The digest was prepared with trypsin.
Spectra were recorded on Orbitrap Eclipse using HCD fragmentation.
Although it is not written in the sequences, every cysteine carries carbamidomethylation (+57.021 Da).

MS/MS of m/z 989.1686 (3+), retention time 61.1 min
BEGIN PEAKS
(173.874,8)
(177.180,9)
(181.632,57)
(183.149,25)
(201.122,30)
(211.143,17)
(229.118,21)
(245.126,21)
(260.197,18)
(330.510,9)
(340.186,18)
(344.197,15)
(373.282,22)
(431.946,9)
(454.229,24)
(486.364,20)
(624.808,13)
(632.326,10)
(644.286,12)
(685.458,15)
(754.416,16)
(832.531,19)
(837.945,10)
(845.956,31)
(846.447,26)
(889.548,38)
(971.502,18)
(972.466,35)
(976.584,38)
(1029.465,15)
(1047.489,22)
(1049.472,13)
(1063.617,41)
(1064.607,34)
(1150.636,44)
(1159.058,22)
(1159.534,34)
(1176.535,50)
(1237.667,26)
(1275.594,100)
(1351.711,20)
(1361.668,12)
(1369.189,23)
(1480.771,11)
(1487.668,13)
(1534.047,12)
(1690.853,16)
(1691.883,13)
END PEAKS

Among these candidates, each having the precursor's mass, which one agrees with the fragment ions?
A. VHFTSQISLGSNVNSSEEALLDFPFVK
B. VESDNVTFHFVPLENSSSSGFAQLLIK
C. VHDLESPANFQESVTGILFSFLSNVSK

B.

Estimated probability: 0.99
Peak identities: 183.149 internal-PL-CO, 201.122 a2, 211.143 internal-PL, 229.118 b2, 260.197 y2, 340.186 internal-PLE, 344.197 internal-FVP, 373.282 y3, 454.229 internal-PLEN, 486.364 y4, 644.286 b6, 685.458 y6, 832.531 y7, 845.956 y16++, 889.548 y8, 976.584 y9, 1029.465 b9, 1063.617 y10, 1150.636 y11, 1176.535 b10, 1237.667 y12, 1275.594 b11, 1351.711 y13, 1369.189 y25++, 1480.771 y14